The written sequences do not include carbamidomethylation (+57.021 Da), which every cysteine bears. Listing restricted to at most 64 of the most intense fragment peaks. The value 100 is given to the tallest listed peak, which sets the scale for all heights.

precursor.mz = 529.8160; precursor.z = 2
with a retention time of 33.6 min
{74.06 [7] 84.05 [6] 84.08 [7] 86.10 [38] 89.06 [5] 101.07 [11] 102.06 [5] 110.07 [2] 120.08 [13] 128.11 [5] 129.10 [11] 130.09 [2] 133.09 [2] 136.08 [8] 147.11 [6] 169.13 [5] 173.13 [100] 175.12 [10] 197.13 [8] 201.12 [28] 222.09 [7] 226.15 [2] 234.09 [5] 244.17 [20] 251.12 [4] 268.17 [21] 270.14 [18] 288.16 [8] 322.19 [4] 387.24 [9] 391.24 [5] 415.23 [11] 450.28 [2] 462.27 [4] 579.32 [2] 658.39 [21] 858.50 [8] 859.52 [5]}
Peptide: TVSIPVAFPK
Probability correct: 0.99
Modifications: none; Molecular formula: C51H83N11O13; Matched intensity: 79%; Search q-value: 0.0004; Protein match: 5-histidylcysteine sulfoxide synthase (LMXM_08_29_0940, E9ALX8); Species: Leishmania mexicana
Fragment assignments: y1 +K at 147.11; y2 +P at 244.17; y3 +F at 391.24; y4 +A at 462.27; y6 +PV at 658.39; y8 +SI at 858.50; b2 +TV at 201.12; b3 +S at 288.16; y1-H2O at 129.10; y1-NH3 at 130.09; y2-H2O at 226.15; b3-H2O at 270.14; a1 at 74.06; a2 at 173.13; internal PV-CO at 169.13; internal PV at 197.13; internal PVA at 268.17; internal PVAF at 415.23; imm. K-NH3 at 84.08; imm. L/I at 86.10; imm. F at 120.08

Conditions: The sample originates from Leishmania mexicana MHOM/GT/2001/U1103. Recorded for this sample: run type: fraction series; time: promastigote stage; material: deflagellated cell bodies; extract: detergent-soluble (1% octylglucoside supernatant); fraction: gel slice 3. Peptides were produced with trypsin as the protease. Measurements were performed with Q Exactive as the instrument.